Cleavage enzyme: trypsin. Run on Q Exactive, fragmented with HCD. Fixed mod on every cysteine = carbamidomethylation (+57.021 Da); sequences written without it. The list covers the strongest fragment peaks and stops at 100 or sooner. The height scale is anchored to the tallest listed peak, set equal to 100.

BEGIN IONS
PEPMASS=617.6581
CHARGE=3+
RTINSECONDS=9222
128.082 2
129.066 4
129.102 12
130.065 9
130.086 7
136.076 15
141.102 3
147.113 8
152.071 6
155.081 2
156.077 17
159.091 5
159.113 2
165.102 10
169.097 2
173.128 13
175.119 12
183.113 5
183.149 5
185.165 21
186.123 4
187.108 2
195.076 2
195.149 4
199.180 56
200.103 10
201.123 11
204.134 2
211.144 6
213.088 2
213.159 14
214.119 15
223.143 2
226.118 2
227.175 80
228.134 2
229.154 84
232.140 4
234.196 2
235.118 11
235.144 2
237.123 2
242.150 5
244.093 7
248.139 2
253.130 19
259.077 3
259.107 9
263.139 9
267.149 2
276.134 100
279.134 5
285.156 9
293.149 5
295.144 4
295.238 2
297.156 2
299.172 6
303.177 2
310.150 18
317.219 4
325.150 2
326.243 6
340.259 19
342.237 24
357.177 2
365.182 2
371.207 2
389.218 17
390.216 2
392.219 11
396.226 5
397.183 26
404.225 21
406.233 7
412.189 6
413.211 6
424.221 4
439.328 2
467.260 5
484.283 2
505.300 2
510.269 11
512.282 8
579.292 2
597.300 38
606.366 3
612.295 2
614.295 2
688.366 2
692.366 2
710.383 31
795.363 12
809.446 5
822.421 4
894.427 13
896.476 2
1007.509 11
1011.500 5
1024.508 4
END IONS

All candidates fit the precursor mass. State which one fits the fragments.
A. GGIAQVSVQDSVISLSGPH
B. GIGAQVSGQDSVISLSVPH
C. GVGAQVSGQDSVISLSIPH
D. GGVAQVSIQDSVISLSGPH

D.

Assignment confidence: almost certain, 99%
Interpreted peaks:
597.30 → y6
710.38 → y7
397.18 → y4
253.13 → y2
310.15 → y3
156.08 → y1
214.12 → b3
510.27 → y5
235.12 → y2-H2O
285.16 → b4
512.28 → b6
413.21 → b5
299.17 → int. VAQ
1011.50 → y10
809.45 → y8
396.23 → y8-H2O²⁺
1024.51 → b11-H2O
186.12 → a3
896.48 → y9
692.37 → y7-H2O
579.29 → y6-H2O
267.15 → b4-H2O
228.13 → int. GVA
357.18 → int. IQD